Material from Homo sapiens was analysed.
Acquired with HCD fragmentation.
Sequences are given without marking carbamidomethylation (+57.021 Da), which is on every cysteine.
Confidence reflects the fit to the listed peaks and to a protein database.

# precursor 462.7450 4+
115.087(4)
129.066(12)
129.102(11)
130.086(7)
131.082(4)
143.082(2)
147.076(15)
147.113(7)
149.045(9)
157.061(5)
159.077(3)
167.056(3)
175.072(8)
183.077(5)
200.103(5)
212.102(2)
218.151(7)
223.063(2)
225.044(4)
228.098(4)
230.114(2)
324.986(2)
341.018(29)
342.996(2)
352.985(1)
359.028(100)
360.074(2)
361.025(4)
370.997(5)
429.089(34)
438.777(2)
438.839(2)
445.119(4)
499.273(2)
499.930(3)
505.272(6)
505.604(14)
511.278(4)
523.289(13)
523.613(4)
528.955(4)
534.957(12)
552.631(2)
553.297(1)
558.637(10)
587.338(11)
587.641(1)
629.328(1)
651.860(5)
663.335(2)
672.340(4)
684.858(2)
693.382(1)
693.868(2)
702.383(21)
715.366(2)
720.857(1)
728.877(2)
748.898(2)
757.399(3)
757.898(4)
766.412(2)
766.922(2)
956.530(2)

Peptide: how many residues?
18 residues long.

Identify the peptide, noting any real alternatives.
SSAAQTEKGGRTQSQLAK (confidence 99%)

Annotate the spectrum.
702.38 is y13^2, 147.08 is a2, 523.29 is y10^2, 534.96 is y15^3, 587.34 is y11^2, 129.10 is y1-H2O, 558.64 is y16^3, 175.07 is b2, 218.15 is y2, 147.11 is y1, 130.09 is y1-NH3, 651.86 is y12^2, 157.06 is b2-H2O, 757.90 is y14-NH3^2, 511.28 is y14^3, 228.10 is b3-H2O, 693.87 is y13-NH3^2, 766.41 is y14^2, 230.11 is int(SAA), 212.10 is int(SAA-H2O), 587.64 is y17^3, 693.38 is y13-H2O^2

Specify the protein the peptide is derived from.
Glutaryl-CoA dehydrogenase, mitochondrial (GCDH, Q92947), residues 25 to 42.

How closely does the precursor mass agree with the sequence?
Error in ppm: +0.6 (calculated m/z 462.7447).

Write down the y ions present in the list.
y1, y2, y10, y11, y12, y13, y14, y15, y16 and y17.

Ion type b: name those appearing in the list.
b2.